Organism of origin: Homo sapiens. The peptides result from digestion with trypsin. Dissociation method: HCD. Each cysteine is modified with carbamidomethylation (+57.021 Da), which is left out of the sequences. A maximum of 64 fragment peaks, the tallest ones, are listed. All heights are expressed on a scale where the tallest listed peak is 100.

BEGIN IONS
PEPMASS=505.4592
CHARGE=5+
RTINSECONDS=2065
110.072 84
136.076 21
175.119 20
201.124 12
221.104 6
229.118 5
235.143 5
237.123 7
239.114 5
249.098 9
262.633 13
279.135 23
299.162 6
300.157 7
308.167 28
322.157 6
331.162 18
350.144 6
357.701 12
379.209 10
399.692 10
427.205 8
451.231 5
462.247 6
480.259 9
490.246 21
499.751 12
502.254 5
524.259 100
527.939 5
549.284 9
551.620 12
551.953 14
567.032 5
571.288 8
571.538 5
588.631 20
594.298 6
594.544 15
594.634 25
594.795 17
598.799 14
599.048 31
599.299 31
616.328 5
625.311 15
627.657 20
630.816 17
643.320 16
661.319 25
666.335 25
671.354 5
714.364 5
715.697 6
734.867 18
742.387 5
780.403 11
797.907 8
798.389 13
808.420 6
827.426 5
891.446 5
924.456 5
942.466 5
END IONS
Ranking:
1. LQHTYVEALHAYVSIHHPHDR	near certain
Molecular formula: C114H167N35O31
Theoretical neutral mass: 2522.2567 Da
Share of listed intensity explained: 68%
Bonds covered: 16 of 20
Protein's organism: Homo sapiens
Explained peaks: [(175.119, "y1"), (427.205, "y3"), (524.259, "y4"), (262.633, "y4++"), (661.319, "y5"), (331.162, "y5++"), (399.692, "y6++"), (499.751, "y8++"), (549.284, "y9++"), (630.816, "y10++"), (666.335, "y11++"), (734.867, "y12++"), (490.246, "y12+++"), (527.939, "y13+++"), (551.620, "y14+++"), (891.446, "y15++"), (594.634, "y15+++"), (627.657, "y16+++"), (715.697, "y18+++"), (379.209, "b3"), (480.259, "b4"), (643.320, "b5"), (742.387, "b6"), (942.466, "b8"), (322.157, "y5-H2O++"), (462.247, "b4-H2O"), (625.311, "b5-H2O"), (924.456, "b8-H2O"), (797.907, "b14-H2O++"), (201.124, "internal SI"), (221.104, "internal HT-H2O"), (229.118, "internal VE"), (239.114, "internal HT"), (300.157, "internal VEA"), (350.144, "internal PHD"), (451.231, "internal EALH"), (110.072, "H immonium"), (136.076, "Y immonium"), (551.953, "y14+++ iso1")]